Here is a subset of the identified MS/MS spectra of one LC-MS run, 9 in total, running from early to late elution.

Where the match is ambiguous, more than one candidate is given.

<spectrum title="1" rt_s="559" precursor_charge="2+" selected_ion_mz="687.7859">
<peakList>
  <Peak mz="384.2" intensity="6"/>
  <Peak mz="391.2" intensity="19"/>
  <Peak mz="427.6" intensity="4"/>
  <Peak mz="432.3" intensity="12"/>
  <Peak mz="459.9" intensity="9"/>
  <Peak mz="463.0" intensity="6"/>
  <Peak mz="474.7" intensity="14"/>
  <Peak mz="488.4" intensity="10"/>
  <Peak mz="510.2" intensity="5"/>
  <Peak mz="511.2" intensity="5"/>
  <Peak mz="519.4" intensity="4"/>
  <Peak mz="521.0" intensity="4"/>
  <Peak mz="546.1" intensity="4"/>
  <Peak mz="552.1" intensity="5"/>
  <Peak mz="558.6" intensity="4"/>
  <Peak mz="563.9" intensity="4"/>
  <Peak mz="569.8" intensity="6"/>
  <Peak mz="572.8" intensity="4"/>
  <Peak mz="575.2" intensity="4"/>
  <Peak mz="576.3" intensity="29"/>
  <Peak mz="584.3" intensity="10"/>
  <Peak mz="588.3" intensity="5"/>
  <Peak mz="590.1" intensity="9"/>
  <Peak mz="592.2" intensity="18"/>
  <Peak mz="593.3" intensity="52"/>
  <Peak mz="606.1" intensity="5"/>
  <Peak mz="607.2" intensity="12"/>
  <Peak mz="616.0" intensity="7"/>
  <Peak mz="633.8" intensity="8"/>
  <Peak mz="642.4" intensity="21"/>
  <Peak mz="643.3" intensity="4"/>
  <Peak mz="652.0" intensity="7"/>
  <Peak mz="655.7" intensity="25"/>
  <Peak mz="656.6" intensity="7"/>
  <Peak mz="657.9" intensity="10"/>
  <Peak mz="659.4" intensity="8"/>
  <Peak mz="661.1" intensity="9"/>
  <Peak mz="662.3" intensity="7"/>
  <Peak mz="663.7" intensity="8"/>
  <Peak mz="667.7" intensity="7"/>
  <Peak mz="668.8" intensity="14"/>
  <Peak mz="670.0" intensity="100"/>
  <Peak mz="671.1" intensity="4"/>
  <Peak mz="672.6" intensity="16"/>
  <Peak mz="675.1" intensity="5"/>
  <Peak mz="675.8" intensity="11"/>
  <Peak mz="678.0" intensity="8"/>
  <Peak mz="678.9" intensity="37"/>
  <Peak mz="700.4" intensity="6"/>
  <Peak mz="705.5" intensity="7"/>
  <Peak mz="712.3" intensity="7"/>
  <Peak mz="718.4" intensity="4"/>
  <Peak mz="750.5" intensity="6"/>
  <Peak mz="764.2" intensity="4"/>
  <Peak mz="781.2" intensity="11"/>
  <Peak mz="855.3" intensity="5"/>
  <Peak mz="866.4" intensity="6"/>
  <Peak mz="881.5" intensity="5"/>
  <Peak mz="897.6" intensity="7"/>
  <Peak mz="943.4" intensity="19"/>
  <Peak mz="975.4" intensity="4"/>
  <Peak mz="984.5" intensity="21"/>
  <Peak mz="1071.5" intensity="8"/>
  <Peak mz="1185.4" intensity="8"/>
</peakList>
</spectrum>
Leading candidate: (ac)-M(ox)NSSM(ox)SSGSGSLR, secure, 99%
Ion assignments: {"432.3": "y4", "519.4": "y5", "576.3": "y6", "750.5": "y8", "897.6": "y9", "984.5": "y10", "1071.5": "y11", "1185.4": "y12", "593.3": "y12++", "391.2": "b3", "712.3": "b6", "943.4": "b9", "584.3": "y12-H2O++", "607.2": "b5-H2O", "781.2": "b7-H2O", "678.9": "precursor-H2O++"}

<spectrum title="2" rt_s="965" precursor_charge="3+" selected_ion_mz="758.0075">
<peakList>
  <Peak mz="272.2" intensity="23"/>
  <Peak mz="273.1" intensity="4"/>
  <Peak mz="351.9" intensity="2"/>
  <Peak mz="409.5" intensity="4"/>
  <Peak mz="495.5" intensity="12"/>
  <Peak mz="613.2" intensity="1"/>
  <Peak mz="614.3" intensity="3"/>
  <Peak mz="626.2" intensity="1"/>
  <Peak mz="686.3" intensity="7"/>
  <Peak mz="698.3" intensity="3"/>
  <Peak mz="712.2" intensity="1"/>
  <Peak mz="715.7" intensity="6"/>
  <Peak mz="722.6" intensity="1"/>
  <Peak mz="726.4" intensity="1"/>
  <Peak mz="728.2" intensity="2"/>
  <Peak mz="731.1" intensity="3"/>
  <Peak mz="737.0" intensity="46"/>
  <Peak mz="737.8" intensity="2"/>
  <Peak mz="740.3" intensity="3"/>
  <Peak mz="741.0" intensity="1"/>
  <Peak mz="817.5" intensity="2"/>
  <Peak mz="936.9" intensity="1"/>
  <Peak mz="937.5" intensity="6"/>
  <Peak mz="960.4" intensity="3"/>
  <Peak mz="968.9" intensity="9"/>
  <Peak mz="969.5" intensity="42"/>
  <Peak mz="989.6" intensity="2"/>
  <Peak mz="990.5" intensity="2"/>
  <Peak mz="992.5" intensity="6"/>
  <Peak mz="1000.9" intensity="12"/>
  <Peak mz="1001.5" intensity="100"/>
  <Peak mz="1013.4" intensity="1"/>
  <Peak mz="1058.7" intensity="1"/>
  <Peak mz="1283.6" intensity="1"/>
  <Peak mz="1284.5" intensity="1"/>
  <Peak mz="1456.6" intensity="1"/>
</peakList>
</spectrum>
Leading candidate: (tmt)-K(tmt)DDGDSM(ox)C(cam)GGPGM(ox)SDPR, probable, 90%
Ion assignments: {"272.2": "y2", "1283.6": "y12", "728.2": "y14++", "351.9": "b2++", "817.5": "b3", "409.5": "b3++", "989.6": "b5", "495.5": "b5++", "1000.9": "b15++", "740.3": "b10-H2O++", "990.5": "b5 isotope", "1284.5": "y12 isotope"}

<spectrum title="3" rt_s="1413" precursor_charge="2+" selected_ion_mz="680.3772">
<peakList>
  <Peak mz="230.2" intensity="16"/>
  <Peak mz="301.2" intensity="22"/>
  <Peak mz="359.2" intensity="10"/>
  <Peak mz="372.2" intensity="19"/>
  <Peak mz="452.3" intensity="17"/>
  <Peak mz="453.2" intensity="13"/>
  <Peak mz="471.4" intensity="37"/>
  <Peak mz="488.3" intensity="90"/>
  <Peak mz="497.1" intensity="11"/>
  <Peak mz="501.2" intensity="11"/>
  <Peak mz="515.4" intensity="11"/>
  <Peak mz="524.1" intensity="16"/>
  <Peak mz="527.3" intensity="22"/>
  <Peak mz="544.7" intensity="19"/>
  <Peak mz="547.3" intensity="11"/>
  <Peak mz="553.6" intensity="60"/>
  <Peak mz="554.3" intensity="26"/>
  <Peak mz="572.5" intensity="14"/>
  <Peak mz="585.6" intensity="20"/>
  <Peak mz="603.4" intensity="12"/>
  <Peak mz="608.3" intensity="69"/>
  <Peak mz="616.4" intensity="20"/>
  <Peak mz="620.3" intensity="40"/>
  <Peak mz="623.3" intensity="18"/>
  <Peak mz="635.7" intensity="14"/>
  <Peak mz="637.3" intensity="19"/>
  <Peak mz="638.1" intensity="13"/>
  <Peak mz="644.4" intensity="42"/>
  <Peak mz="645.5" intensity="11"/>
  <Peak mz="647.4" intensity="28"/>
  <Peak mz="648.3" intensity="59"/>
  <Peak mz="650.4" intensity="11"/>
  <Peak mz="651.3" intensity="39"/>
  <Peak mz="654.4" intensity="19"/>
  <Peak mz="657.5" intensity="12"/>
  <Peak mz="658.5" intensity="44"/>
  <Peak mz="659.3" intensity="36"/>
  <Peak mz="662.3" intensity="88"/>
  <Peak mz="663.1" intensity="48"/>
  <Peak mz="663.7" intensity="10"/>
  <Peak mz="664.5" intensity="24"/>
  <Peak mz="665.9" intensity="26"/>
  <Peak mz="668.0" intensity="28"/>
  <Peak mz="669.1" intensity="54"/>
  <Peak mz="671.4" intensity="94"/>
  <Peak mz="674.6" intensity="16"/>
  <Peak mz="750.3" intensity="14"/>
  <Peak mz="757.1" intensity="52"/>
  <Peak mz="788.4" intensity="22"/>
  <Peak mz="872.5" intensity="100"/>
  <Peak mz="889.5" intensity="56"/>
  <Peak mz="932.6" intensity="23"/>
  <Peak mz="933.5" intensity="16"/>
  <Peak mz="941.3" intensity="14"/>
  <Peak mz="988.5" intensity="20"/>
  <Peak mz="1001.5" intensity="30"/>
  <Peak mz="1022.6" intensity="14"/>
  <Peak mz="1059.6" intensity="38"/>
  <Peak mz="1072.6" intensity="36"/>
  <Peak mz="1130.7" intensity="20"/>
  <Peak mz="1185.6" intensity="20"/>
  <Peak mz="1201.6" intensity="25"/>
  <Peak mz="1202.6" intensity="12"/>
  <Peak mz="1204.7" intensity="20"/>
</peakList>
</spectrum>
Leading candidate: (tmt)-AAVTGQDEAIR, secure, 99%
Ion assignments: {"359.2": "y3", "488.3": "y4", "603.4": "y5", "788.4": "y7", "889.5": "y8", "988.5": "y9", "1059.6": "y10", "301.2": "b1", "372.2": "b2", "471.4": "b3", "572.5": "b4", "872.5": "b7", "1001.5": "b8", "1072.6": "b9", "1185.6": "b10", "554.3": "b4-H2O", "671.4": "precursor-H2O++"}

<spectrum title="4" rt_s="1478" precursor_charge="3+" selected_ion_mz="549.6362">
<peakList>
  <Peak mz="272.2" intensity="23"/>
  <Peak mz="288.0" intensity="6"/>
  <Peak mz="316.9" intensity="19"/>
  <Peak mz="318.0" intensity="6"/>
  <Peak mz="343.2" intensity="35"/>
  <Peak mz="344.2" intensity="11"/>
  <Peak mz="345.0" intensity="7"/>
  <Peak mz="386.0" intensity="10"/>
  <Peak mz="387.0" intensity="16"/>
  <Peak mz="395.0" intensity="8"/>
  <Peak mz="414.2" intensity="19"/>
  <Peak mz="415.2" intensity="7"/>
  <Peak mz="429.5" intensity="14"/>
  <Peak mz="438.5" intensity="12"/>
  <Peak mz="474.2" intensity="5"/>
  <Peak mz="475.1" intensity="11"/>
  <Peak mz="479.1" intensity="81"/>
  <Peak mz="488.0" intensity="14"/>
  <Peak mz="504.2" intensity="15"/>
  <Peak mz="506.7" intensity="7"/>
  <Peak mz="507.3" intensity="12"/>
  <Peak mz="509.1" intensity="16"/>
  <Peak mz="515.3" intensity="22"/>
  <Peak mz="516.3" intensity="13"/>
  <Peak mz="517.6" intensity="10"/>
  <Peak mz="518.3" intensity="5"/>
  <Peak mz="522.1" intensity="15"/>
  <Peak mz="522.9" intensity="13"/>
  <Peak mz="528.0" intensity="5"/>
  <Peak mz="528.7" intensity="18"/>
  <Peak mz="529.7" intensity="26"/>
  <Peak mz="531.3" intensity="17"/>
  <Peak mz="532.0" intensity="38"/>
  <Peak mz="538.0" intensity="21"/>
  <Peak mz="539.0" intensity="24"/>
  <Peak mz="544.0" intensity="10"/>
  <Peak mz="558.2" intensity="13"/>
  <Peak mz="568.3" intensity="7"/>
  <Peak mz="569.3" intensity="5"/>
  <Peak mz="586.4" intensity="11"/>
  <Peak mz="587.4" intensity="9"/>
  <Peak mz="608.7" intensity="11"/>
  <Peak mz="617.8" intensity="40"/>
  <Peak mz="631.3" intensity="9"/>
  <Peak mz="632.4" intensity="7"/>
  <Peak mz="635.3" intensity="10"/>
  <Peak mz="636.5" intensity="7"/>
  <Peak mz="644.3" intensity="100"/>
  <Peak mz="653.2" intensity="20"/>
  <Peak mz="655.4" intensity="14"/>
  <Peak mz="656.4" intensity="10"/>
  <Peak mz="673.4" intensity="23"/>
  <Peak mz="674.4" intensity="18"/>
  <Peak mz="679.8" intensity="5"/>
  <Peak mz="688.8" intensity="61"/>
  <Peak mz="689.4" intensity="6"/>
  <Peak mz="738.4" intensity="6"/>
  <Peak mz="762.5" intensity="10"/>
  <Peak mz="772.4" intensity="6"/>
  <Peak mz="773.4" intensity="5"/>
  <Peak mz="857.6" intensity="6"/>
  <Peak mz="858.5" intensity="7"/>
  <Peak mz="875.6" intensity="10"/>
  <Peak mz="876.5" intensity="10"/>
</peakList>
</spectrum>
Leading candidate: (tmt)-SPTTTASVSATAAPR, secure, 99%
Ion assignments: {"272.2": "y2", "343.2": "y3", "586.4": "y6", "673.4": "y7", "772.4": "y8", "387.0": "y8++", "875.6": "b7", "438.5": "b7++", "488.0": "b8++", "531.3": "b9++", "688.8": "b13++", "568.3": "y6-H2O", "857.6": "b7-H2O", "479.1": "b8-H2O++", "689.4": "a5", "414.2": "y4 or b2", "515.3": "y5 or b3", "617.8": "y13++ or b11++", "544.0": "precursor-H2O+++"}

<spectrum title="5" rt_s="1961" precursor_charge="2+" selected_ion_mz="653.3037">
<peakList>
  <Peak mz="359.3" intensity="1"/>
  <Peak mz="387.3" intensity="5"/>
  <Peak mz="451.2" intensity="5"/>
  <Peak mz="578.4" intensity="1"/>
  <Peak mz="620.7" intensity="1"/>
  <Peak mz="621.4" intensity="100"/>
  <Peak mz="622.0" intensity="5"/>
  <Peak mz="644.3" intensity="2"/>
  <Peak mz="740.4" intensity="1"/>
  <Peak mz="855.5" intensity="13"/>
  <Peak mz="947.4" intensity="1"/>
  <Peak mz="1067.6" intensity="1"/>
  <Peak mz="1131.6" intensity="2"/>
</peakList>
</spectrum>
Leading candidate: (tmt)-EYFADM(ox)ER, probable, 90%
Ion assignments: {"451.2": "y3", "947.4": "y7", "359.3": "b1", "740.4": "b4", "855.5": "b5", "1131.6": "b7", "644.3": "precursor-H2O++"}

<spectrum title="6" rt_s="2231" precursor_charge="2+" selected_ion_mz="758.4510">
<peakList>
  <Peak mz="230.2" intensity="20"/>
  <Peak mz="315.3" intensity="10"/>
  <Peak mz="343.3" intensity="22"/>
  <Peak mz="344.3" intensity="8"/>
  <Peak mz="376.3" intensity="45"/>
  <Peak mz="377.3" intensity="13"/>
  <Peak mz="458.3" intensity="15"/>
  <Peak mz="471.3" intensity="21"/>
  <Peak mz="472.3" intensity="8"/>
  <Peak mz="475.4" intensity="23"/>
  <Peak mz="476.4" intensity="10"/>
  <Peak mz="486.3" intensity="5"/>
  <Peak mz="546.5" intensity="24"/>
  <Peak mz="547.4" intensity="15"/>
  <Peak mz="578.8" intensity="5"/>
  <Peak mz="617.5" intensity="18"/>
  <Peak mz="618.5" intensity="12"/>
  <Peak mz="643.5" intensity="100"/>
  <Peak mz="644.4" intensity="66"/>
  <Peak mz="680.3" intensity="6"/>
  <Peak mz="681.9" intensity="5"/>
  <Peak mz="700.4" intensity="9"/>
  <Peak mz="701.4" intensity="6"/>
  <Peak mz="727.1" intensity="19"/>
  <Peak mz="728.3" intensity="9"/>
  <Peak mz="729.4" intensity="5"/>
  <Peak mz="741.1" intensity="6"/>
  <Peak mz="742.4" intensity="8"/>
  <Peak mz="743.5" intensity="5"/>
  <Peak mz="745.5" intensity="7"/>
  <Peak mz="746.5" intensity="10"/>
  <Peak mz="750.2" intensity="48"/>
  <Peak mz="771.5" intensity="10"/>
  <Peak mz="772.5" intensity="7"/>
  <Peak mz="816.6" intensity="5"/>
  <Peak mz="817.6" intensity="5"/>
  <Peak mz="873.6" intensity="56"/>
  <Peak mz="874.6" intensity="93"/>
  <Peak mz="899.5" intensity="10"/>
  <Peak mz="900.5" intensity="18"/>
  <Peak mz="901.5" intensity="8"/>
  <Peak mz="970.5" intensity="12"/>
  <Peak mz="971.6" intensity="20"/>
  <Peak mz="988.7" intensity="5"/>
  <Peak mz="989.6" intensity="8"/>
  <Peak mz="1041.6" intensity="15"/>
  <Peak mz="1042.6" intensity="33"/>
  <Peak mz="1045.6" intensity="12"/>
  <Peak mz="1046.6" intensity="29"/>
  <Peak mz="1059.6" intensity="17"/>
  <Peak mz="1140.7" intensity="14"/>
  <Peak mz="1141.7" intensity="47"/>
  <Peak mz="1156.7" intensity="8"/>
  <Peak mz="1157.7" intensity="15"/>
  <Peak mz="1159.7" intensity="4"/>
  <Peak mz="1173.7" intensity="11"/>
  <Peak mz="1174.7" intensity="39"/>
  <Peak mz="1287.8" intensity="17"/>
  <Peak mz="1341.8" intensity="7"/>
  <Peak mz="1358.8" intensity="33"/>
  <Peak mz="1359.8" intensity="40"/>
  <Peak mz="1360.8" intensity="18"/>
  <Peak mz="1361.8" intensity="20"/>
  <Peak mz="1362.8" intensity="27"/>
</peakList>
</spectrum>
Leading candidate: (tmt)-IQGDGAQAAVK(tmt), secure, 99%
Ion assignments: {"376.3": "y1", "475.4": "y2", "546.5": "y3", "617.5": "y4", "745.5": "y5", "816.6": "y6", "873.6": "y7", "988.7": "y8", "1045.6": "y9", "1173.7": "y10", "343.3": "b1", "471.3": "b2", "643.5": "b4", "700.4": "b5", "771.5": "b6", "899.5": "b7", "970.5": "b8", "1041.6": "b9", "1140.7": "b10", "458.3": "y2-NH3", "971.6": "y8-NH3", "1156.7": "y10-NH3", "315.3": "a1", "377.3": "y1 isotope", "472.3": "b2 isotope"}

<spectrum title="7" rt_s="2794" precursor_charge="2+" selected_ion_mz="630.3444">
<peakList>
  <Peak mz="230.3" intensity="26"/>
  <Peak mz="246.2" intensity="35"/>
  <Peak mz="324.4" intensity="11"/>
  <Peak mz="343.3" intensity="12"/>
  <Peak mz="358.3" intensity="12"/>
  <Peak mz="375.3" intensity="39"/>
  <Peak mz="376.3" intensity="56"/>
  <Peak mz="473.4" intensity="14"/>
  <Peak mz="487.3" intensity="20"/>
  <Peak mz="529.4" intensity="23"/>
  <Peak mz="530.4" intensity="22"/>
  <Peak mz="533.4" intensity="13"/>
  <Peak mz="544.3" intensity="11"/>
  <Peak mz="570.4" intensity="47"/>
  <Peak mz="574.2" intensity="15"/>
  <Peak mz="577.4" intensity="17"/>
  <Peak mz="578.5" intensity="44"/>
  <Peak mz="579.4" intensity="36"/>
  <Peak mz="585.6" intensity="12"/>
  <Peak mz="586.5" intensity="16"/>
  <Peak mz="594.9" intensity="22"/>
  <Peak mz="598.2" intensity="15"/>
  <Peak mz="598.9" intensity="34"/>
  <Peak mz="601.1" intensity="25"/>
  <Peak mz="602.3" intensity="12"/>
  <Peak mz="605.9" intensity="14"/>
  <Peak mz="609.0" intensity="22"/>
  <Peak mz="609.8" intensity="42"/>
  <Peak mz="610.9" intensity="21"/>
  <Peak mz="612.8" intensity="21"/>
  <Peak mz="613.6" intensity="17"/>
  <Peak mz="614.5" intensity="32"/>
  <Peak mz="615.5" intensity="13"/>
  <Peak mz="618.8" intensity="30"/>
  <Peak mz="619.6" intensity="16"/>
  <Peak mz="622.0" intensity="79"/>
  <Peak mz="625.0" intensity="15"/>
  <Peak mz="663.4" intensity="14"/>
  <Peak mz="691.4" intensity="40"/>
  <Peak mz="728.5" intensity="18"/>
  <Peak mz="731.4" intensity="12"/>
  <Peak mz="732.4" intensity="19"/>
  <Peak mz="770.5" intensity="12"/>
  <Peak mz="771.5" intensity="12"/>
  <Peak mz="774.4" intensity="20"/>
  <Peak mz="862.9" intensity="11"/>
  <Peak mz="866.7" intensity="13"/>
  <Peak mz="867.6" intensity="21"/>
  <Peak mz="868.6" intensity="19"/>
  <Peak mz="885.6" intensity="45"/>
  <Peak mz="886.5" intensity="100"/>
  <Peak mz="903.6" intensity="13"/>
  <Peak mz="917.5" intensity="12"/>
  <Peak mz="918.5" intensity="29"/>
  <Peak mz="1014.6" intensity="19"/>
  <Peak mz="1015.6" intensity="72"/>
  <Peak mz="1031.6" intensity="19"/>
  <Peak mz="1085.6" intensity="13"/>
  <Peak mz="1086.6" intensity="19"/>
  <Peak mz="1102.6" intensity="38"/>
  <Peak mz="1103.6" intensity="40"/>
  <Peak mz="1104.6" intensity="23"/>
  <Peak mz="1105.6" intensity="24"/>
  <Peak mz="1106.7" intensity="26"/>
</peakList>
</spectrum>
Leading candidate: (tmt)-LGELQDEAR, secure, 99%
Ion assignments: {"246.2": "y2", "375.3": "y3", "731.4": "y6", "917.5": "y8", "343.3": "b1", "529.4": "b3", "770.5": "b5", "885.6": "b6", "1014.6": "b7", "1085.6": "b8"}

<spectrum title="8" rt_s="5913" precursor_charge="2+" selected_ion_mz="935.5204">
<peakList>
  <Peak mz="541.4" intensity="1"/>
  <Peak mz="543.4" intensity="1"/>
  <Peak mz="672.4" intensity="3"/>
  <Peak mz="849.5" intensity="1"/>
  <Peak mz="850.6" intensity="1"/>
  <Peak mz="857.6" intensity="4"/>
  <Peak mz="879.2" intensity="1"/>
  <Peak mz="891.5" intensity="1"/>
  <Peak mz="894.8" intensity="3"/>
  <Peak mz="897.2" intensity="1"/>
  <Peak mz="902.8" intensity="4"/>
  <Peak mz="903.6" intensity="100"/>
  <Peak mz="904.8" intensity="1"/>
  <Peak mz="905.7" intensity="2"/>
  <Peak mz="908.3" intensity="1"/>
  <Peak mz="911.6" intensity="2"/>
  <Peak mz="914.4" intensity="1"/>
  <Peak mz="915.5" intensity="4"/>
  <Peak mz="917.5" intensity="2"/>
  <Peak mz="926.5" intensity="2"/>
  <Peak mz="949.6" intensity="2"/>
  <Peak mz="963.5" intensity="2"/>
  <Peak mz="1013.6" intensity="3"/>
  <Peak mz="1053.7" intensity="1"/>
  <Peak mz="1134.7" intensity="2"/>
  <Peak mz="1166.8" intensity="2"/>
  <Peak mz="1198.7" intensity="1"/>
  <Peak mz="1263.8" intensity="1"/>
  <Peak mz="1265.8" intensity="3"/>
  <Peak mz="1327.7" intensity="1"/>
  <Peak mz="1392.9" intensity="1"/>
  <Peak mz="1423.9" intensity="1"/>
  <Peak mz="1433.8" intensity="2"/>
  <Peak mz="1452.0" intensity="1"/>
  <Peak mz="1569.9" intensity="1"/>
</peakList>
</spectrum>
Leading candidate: (tmt)-AIEEGQPVLVSVPM(ox)R, probable, 90%
Ion assignments: {"1013.6": "y9", "543.4": "b3", "672.4": "b4", "857.6": "b6", "1166.8": "b9", "1265.8": "b10", "1433.8": "b12-H2O"}

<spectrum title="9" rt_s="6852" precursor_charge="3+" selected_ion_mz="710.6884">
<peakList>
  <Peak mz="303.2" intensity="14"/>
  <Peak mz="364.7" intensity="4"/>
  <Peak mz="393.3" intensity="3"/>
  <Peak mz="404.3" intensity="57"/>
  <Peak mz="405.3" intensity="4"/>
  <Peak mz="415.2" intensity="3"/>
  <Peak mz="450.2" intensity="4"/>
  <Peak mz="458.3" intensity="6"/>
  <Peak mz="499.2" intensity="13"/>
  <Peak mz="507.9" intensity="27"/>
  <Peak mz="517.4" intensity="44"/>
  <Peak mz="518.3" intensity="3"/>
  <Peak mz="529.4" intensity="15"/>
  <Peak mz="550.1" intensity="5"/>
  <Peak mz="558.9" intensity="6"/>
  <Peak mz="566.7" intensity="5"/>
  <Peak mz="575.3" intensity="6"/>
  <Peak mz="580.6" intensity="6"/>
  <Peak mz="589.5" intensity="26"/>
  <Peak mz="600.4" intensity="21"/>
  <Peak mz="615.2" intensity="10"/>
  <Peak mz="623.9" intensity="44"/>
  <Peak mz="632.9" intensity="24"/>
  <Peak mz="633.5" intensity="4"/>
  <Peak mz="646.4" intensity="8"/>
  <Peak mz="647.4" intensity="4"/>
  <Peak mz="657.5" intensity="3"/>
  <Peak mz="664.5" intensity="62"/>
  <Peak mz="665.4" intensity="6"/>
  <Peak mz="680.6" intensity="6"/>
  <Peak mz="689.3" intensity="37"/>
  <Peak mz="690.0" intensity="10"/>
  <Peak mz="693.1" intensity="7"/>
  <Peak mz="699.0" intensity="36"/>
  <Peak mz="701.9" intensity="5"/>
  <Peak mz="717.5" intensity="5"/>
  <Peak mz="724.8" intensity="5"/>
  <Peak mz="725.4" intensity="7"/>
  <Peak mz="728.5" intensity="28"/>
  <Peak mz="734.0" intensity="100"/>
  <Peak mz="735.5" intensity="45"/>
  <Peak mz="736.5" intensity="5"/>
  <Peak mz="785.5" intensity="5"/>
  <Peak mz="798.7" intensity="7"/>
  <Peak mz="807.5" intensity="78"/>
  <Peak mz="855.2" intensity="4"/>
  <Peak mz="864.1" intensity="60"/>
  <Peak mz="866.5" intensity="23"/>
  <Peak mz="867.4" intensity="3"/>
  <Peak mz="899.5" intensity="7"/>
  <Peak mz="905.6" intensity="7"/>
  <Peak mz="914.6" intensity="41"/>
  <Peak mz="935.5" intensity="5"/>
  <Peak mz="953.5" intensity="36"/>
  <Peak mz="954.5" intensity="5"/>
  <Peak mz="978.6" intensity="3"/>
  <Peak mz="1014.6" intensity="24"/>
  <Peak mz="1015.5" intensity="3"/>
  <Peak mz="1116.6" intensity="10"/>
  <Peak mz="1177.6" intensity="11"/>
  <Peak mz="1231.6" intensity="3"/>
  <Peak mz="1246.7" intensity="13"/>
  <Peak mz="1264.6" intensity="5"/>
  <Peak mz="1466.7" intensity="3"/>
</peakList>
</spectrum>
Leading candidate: (tmt)-EVAAQGNDYSMAFLTQR, secure, 99%
Ion assignments: {"303.2": "y2", "404.3": "y3", "517.4": "y4", "664.5": "y5", "735.5": "y6", "866.5": "y7", "953.5": "y8", "1116.6": "y9", "558.9": "y9++", "1231.6": "y10", "701.9": "y12++", "458.3": "b2", "529.4": "b3", "600.4": "b4", "728.5": "b5", "785.5": "b6", "899.5": "b7", "1014.6": "b8", "507.9": "b8++", "1177.6": "b9", "589.5": "b9++", "1264.6": "b10", "632.9": "b10++", "1466.7": "b12", "734.0": "b12++", "807.5": "b13++", "864.1": "b14++", "914.6": "b15++", "978.6": "b16++", "646.4": "y5-H2O", "717.5": "y6-H2O", "935.5": "y8-H2O", "1246.7": "b10-H2O", "623.9": "b10-H2O++", "689.3": "b11-H2O++", "905.6": "b15-H2O++", "405.3": "y3 isotope", "518.3": "y4 isotope", "665.4": "y5 isotope", "736.5": "y6 isotope", "867.4": "y7 isotope", "954.5": "y8 isotope", "1015.5": "b8 isotope"}

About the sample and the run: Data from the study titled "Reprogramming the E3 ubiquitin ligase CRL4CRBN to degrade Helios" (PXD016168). organism=Homo sapiens. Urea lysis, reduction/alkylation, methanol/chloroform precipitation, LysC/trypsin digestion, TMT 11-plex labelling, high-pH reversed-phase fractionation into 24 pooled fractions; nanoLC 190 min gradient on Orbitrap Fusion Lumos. Recorded for this sample: run type: fraction series; strain: Jurkat; material: cells; health: T-cell acute lymphoblastic leukemia cell line; time: 4 hours; tmt channels: vehicle (DMSO) x3, ALV1 1 µM, ALV2 1 µM; fraction: 8. The digestion used trypsin. The peptide ions were fragmented by CID; the mass spectrometer was Orbitrap Fusion Lumos. Fragment tolerance: 0.5 m/z.